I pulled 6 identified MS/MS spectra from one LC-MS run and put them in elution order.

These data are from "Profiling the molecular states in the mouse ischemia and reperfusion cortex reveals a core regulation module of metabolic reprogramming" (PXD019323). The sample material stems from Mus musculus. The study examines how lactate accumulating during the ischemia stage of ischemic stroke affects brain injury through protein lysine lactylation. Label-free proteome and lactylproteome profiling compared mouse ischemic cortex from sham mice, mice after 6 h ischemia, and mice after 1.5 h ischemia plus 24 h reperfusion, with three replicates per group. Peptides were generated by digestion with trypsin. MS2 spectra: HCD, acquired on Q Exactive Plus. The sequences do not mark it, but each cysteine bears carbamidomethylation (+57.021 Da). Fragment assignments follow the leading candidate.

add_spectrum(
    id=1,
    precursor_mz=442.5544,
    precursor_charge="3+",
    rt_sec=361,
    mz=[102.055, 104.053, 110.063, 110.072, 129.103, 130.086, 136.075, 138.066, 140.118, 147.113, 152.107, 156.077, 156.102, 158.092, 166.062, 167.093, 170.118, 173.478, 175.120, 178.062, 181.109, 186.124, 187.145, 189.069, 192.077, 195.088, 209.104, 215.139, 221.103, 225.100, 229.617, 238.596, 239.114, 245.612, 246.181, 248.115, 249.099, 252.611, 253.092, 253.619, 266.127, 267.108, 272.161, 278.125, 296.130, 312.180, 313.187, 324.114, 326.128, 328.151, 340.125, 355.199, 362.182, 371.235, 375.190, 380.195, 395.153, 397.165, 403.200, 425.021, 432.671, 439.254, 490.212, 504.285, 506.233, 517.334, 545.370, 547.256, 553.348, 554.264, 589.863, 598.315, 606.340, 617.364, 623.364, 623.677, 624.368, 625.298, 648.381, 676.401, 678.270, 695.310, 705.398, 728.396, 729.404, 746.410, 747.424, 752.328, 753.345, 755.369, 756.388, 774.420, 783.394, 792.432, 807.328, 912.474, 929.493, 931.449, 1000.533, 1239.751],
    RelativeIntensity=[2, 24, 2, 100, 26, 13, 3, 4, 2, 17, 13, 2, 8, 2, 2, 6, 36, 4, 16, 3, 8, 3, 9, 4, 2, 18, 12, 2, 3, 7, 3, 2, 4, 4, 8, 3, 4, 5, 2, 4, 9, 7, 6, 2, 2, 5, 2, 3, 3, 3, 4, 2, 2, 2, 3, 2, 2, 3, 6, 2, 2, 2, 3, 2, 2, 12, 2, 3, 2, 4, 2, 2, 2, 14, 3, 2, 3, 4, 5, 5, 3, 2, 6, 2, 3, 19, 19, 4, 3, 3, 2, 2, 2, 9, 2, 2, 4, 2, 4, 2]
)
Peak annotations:
104.05  imm(M)
110.07  imm(H)
129.10  y1-H2O
130.09  y1-NH3
147.11  y1
189.07  b2
246.18  y2
266.13  internal-GHA
326.13  b3
397.17  b4
403.20  internal-MGK(hib)
517.33  y4
648.38  y5
678.27  b7
705.40  y6
774.42  y7-H2O
792.43  y7
912.47  y8-NH3
929.49  y8
1000.53  y9
Peptide matches:
#1 MGHAHSGMGK(hib)VK | probable, 90%
Theoretical neutral mass: 1324.6380 Da | Bond coverage: 9 of 11 | Residues whose order the peaks leave open: M1-G2, G9-K10

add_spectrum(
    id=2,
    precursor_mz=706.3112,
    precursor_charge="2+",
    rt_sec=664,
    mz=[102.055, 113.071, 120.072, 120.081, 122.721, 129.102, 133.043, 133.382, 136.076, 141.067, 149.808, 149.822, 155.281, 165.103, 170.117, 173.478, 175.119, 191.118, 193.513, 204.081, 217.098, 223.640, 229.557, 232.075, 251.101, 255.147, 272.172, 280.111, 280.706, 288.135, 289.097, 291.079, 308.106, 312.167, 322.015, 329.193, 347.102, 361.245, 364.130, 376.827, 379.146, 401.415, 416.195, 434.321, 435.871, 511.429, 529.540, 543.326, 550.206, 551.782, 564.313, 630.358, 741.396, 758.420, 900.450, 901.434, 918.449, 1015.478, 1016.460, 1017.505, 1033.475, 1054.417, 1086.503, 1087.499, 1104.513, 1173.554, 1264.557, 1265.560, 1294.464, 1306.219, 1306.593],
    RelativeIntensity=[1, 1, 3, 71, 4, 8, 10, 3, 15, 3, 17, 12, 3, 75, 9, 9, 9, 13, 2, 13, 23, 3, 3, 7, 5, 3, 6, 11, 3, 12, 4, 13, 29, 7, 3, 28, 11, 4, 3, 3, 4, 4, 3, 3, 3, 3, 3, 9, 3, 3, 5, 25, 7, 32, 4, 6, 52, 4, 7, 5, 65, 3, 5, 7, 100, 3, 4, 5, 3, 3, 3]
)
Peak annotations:
120.08  imm(F)
133.04  imm(C(cam))
175.12  y1
204.08  internal-CA-CO
232.08  internal-CA
255.15  y2-NH3
272.17  y2
280.11  a2
289.10  internal-CQ
308.11  b2
312.17  y3-NH3
329.19  y3
347.10  internal-CAD
379.15  b3
543.33  y4
630.36  y5
741.40  y6-NH3
758.42  y6
918.45  y7
1016.46  y8-NH3
1033.48  y8
1086.50  y9-H2O
1087.50  y9-NH3
1104.51  y9
1264.56  y10
1265.56  y10 M+1
Peptide matches:
#1 FCADCQSK(hib)GPR | probable, 90%
Theoretical neutral mass: 1410.6020 Da | Bond coverage: 10 of 10 | Residues whose order the peaks leave open: none

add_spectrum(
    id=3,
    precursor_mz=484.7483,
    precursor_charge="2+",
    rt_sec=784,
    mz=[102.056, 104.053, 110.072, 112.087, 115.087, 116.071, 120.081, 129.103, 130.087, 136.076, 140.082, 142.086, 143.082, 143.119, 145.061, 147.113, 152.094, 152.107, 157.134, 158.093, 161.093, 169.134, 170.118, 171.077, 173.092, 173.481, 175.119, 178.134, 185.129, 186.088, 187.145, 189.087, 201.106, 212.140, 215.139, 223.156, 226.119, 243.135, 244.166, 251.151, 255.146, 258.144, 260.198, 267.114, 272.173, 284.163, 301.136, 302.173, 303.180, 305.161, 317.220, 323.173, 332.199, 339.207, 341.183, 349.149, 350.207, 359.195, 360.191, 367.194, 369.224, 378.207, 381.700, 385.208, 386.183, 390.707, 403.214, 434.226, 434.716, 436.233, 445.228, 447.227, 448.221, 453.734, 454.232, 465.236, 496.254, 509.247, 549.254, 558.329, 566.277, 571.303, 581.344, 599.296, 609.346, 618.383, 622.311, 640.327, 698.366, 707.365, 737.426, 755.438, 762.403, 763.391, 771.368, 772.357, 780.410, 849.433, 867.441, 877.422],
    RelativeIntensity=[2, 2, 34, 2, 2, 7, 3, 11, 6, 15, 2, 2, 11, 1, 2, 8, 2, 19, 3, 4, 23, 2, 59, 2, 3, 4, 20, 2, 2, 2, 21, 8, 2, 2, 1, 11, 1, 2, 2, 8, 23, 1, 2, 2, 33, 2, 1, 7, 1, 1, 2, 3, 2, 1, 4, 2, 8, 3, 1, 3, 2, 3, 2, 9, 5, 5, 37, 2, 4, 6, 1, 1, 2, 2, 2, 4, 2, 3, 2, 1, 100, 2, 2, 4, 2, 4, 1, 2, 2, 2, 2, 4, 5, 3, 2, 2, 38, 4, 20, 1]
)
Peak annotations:
104.05  imm(M)
112.09  imm(R-NH3)
136.08  imm(Y)
158.09  y1-NH3
161.09  a2
171.08  b2-H2O
175.12  y1
189.09  b2
255.15  y2-NH3
272.17  y2
284.16  internal-SK(hib)-H2O
302.17  internal-SK(hib)
385.21  b3-H2O
386.18  y3-NH3
390.71  y5^2+
434.23  y6^2+
447.23  internal-SK(hib)Y-H2O
465.24  internal-SK(hib)Y
509.25  internal-K(hib)YM
549.25  b4-NH3
566.28  b4
780.41  y5
849.43  y6-H2O
867.44  y6
Peptide matches:
#1 TSK(hib)YMPR | probable, 90%
Theoretical neutral mass: 967.4797 Da | Bond coverage: 5 of 6 | Residues whose order the peaks leave open: K3-Y4

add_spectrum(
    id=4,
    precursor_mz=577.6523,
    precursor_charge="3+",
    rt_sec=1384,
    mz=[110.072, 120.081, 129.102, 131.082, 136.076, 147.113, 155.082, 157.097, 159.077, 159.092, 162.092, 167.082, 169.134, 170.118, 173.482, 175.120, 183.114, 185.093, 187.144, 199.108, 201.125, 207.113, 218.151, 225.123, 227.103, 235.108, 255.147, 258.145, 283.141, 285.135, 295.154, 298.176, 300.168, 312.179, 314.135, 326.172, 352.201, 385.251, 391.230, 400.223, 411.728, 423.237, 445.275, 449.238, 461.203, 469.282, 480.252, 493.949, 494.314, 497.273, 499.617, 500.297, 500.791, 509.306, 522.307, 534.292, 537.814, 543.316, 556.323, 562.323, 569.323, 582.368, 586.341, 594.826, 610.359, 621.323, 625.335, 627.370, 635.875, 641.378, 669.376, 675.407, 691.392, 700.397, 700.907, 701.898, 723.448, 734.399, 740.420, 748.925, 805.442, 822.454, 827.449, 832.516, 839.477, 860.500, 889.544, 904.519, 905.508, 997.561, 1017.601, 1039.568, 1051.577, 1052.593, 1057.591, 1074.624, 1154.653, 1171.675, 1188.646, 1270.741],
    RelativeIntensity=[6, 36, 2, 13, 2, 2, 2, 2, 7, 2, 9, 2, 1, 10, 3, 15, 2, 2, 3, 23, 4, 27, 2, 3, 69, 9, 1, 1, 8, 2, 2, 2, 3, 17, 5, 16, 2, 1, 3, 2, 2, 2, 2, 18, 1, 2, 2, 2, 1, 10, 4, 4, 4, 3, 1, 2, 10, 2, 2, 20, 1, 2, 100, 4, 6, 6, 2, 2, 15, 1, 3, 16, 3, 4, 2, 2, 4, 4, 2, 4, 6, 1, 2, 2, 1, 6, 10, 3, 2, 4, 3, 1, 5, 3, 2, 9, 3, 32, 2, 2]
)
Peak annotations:
110.07  imm(H)
120.08  imm(F)
155.08  internal-PG
157.10  internal-SP-CO
167.08  internal-SP-H2O
175.12  y1
185.09  internal-SP
199.11  internal-PE-CO
207.11  a2
225.12  y3^2+
227.10  internal-PE
235.11  b2
283.14  internal-PGQ
295.15  y2-NH3
312.18  y2
314.14  internal-SPE
326.17  internal-PEV
400.22  internal-GQK(hib)
445.28  y6^2+
449.24  y3
461.20  b4
497.27  internal-PGQK(hib)
499.62  y12^3+
500.79  y7-NH3^2+
509.31  y7^2+
537.81  y8^2+
562.32  y4
586.34  y9^2+
610.36  internal-PGQK(hib)I
635.88  y10^2+
675.41  y5
691.39  y11-H2O^2+
700.40  y11^2+
723.45  internal-PGQK(hib)IL
748.93  y12^2+
889.54  y6
1017.60  y7
1057.59  y8-NH3
1074.62  y8
1154.65  y9-NH3
1171.68  y9
1270.74  y10
Peptide matches:
#1 FSPEVPGQK(hib)ILHHR | probable, 90%
Theoretical neutral mass: 1729.9264 Da | Bond coverage: 12 of 13 | Residues whose order the peaks leave open: F1-S2

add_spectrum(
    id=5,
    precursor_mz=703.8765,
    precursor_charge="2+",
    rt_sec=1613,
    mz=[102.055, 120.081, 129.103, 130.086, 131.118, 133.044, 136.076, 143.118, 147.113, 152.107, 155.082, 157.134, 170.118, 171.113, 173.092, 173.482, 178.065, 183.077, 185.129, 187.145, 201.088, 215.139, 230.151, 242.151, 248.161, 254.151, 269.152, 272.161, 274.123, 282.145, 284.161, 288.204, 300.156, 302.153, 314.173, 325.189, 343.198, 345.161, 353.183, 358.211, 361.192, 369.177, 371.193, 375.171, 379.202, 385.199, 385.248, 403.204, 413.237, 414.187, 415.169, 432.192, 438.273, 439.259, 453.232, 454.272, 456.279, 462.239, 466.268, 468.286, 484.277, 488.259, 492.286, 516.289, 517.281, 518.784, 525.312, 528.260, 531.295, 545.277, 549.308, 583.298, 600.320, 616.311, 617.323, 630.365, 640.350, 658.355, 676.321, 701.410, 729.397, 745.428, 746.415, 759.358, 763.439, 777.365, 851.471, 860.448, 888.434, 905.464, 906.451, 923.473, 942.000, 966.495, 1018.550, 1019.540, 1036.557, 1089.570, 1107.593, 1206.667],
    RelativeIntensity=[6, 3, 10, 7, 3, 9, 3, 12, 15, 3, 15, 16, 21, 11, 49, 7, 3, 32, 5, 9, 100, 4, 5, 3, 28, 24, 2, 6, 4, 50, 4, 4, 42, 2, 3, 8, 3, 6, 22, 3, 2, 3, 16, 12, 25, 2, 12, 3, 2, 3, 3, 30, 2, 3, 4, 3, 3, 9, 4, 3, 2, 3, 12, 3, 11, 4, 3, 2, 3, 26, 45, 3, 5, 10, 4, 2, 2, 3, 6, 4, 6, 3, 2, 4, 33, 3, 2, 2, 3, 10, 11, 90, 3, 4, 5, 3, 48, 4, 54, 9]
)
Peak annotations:
102.06  a1
129.10  y1-H2O
130.09  y1-NH3
133.04  imm(C(cam))
143.12  internal-AV-CO
147.11  y1
157.13  internal-AI-CO
171.11  internal-AV
173.09  a2
183.08  b2-H2O
185.13  internal-AI
201.09  b2
230.15  y2-H2O
242.15  internal-AVA
248.16  y2
272.16  a3
274.12  internal-IC
282.15  b3-H2O
300.16  b3
302.15  internal-GLM
343.20  a4
345.16  internal-AIC
353.18  b4-H2O
361.19  y3-H2O
371.19  b4
375.17  internal-CK(hib)
379.20  y3
385.25  internal-K(hib)GL
403.20  internal-GLMT
432.19  internal-CK(hib)G
453.23  y7-H2O^2+
456.28  a5
462.24  y7^2+
466.27  b5-H2O
484.28  b5
492.29  y4
516.29  internal-K(hib)GLM
518.78  y8^2+
531.30  y5-H2O
545.28  internal-ICK(hib)G
549.31  y5
745.43  y6-H2O
746.42  y6-NH3
763.44  y6
905.46  y7-H2O
906.45  y7-NH3
923.47  y7
1018.55  y8-H2O
1036.56  y8
1107.59  y9
1206.67  y10
Peptide matches:
#1 EAVAICK(hib)GLMTK | probable, 90%
Theoretical neutral mass: 1405.7309 Da | Bond coverage: 10 of 11 | Residues whose order the peaks leave open: E1-A2

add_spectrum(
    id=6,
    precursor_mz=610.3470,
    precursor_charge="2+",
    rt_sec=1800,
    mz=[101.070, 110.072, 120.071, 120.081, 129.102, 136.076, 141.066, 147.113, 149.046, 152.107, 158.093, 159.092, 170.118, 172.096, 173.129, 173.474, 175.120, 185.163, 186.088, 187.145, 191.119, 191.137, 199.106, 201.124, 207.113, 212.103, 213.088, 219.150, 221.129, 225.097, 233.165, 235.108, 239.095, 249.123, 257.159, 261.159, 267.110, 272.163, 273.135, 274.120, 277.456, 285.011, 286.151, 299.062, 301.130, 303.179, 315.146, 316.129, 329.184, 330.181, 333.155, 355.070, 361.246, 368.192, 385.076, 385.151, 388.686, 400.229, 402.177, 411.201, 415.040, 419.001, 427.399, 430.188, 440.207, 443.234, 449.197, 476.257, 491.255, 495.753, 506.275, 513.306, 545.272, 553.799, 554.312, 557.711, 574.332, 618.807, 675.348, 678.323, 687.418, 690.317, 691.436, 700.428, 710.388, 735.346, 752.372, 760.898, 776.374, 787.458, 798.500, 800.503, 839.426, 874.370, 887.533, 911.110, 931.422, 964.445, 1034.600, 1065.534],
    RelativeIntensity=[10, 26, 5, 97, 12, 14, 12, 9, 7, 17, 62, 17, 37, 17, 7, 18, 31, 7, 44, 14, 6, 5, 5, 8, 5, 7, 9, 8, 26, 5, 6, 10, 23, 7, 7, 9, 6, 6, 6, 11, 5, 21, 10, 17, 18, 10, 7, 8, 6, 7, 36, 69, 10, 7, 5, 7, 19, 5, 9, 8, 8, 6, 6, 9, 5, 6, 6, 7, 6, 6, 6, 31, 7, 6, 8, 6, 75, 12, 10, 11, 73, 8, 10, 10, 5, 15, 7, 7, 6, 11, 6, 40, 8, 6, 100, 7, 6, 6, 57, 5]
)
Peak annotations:
101.07  imm(Q)
120.08  imm(F)
158.09  a2
173.13  internal-SL-CO
175.12  y1
186.09  b2
201.12  internal-SL
207.11  internal-FS-CO
235.11  internal-FS
272.16  internal-GK(hib)
286.15  y2-NH3
303.18  y2
315.15  b3-H2O
316.13  b3-NH3
333.16  b3
402.18  b4-H2O
513.31  internal-LGK(hib)Q
574.33  y4
687.42  y5
800.50  y6
887.53  y7
1034.60  y8
Peptide matches:
#1 NAFSLLGK(hib)QR | probable, 90%
Theoretical neutral mass: 1218.6721 Da | Bond coverage: 7 of 9 | Residues whose order the peaks leave open: N1-A2, G7-K8